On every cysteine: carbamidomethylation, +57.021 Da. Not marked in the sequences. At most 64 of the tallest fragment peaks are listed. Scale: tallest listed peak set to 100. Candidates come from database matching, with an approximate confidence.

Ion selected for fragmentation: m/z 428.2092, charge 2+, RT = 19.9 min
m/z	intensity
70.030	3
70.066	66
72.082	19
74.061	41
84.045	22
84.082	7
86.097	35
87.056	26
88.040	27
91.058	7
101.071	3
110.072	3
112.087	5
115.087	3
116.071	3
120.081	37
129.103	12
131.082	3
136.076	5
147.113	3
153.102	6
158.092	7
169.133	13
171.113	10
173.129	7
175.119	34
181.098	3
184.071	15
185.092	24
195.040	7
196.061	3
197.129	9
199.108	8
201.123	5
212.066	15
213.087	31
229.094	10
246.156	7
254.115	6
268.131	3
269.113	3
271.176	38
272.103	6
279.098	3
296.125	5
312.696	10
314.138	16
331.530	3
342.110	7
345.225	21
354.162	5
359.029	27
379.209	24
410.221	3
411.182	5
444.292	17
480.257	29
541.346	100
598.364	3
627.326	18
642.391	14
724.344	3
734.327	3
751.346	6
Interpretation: NNFTGFR
Estimated confidence: good
Molecular formula: C38H54N12O11
Calculated monoisotopic mass: 854.4035 Da
Explained intensity: 27%
Protein: TonB-dependent receptor (MXAN_7331, Q1CVX9)
Position in protein: 421-427
Measured neutral mass: 854.404 Da
Residues whose order the peaks leave open: G5-F6
Interpreted peaks:
70.030	3	?
70.066	66	?
72.082	19	?
74.061	41	immonium T
84.045	22	?
84.082	7	?
86.097	35	?
87.056	26	a1
88.040	27	?
91.058	7	?
101.071	3	?
110.072	3	?
112.087	5	immonium R-NH3
115.087	3	?
116.071	3	?
120.081	37	immonium F
129.103	12	?
131.082	3	?
136.076	5	?
147.113	3	?
153.102	6	?
158.092	7	y1-NH3
169.133	13	?
171.113	10	?
173.129	7	?
175.119	34	y1
181.098	3	?
184.071	15	?
185.092	24	?
195.040	7	?
196.061	3	?
197.129	9	?
199.108	8	?
201.123	5	?
212.066	15	b2-NH3
213.087	31	?
229.094	10	b2
246.156	7	?
254.115	6	?
268.131	3	?
269.113	3	?
271.176	38	?
272.103	6	?
279.098	3	?
296.125	5	?
312.696	10	?
314.138	16	?
331.530	3	?
342.110	7	?
345.225	21	?
354.162	5	?
359.029	27	?
379.209	24	y3
410.221	3	?
411.182	5	?
444.292	17	?
480.257	29	y4
541.346	100	?
598.364	3	?
627.326	18	y5
642.391	14	?
724.344	3	y6-NH3
734.327	3	?
751.346	6	?

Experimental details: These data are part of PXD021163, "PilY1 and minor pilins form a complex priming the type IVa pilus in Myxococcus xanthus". The sample was sourced from Myxococcus xanthus DK 1622. Experimental condition: strain: DK1622 derivative. Digested with trypsin. Data were collected on Q Exactive.